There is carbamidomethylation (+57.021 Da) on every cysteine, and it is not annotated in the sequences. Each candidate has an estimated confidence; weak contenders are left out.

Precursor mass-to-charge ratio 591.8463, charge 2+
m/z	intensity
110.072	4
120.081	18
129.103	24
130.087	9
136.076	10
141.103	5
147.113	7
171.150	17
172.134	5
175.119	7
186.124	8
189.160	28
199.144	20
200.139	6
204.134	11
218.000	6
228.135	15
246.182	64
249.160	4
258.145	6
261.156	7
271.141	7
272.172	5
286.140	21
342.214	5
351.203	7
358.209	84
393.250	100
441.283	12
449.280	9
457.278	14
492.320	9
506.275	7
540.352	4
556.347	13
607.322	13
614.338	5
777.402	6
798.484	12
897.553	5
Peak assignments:
- y1 +K, 147.113
- y2 +G, 204.134
- y3 +G, 261.156
- y4 +P, 358.209
- y5 +V, 457.278
- y6 +V, 556.347
- y7 +K(gg), 798.484
- y8 +V, 897.553
- y8 2+, 449.280
- b3 +GDI, 286.140
- y1-H2O, 129.103
- y1-NH3, 130.087
- y2-H2O, 186.124
- a3, 258.145
- int VK(gg)V, 441.283
- int VK(gg)VV, 540.352
Potential peptides:
1. GDIVK(gg)VVPGGK, 0.99
Error: +1.0 ppm
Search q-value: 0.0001
From protein: Copper-transporting ATPase 2 (ATP7B, P35670)
Stretches of unproven order: G1-I3

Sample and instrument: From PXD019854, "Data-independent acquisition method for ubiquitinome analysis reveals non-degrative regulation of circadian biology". Sample from Homo sapiens. Recorded for this sample: strain: U2OS; material: cells; treatment: MG132 (proteasome inhibitor); dose: 10 µM; time: 4 h; medium: DMEM with 10% fetal bovine serum; extract: diGly (K-ε-GG) antibody enrichment; fraction: pool P1. Digestion protease: trypsin. The measurements used Q Exactive as the mass spectrometer and HCD for fragmentation.